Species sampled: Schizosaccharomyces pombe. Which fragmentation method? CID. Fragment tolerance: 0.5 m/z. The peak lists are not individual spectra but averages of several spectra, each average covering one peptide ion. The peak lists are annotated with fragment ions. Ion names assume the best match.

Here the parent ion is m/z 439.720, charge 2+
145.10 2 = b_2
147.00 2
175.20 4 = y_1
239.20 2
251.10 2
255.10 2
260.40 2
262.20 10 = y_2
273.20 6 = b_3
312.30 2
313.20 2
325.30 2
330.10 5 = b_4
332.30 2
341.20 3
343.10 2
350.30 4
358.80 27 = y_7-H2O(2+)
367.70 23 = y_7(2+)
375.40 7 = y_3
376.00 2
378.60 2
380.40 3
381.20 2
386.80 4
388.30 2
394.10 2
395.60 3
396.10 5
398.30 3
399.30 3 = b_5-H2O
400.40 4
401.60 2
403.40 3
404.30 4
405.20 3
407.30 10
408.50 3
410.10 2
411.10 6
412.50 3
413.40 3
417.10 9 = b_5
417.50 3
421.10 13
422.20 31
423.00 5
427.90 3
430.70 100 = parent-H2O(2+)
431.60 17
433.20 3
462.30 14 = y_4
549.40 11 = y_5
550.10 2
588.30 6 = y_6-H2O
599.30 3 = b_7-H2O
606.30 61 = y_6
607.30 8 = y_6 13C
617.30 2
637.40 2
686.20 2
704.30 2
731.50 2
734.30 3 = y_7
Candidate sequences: {"SGQGSSLSR": "99%"}
Modifications: none; Molecular formula: C33H59N13O15; Monoisotopic mass: 877.4254 Da; Matched intensity: 62%; Bonds covered: 7 of 8; Species: Schizosaccharomyces pombe; Residues whose order the peaks leave open: S1-G2